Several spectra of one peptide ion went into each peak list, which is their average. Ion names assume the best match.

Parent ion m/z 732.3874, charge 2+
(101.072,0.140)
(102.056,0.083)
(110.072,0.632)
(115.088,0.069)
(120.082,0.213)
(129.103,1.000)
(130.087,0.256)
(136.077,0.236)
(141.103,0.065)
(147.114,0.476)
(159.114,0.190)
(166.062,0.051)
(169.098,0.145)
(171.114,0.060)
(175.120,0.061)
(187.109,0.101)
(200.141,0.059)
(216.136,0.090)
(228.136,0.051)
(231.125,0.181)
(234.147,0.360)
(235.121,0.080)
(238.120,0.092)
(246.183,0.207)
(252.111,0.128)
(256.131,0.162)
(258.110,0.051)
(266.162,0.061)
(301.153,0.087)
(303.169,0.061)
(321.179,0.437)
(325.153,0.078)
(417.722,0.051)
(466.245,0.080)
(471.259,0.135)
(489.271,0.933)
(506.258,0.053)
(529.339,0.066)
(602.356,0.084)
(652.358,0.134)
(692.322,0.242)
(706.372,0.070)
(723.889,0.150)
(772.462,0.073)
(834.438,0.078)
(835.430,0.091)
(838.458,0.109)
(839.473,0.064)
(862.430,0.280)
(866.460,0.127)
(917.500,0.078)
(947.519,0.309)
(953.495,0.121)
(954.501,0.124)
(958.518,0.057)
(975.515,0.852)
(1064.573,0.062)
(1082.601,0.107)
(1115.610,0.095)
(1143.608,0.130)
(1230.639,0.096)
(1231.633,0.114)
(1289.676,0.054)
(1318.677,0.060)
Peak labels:
120.08 → imm F
129.10 → y(1)-H2O
130.09 → y(1)-NH3
141.10 → internal PA-CO
147.11 → y(1)
169.10 → internal PA
171.11 → internal GL
216.14 → y(2)-H2O
234.15 → y(2)
238.12 → internal PAS-H2O
256.13 → internal PAS
303.17 → y(3)-H2O
321.18 → y(3)
471.26 → y(5)-H2O
489.27 → y(5)
506.26 → b(4)
602.36 → y(6)
692.32 → b(6)
772.46 → y(8)
834.44 → a(8)
862.43 → b(8)
947.52 → a(9)
958.52 → y(10)
975.52 → b(9)
1115.61 → a(11)
1143.61 → b(11)
1230.64 → b(12)
1231.63 → b(12) 13C
Assignment: AMFRADGLLPASSK
Probability: 0.99
Formula: C64H106N18O19S | Calculated mass: 1462.7602 Da | Bond coverage: 7 of 13 | Protein: Glutamate-pyruvate aminotransferase AlaC (alaC, P77434) | Species: Escherichia coli

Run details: Species sampled: Escherichia coli. Fragment ions were generated by HCD.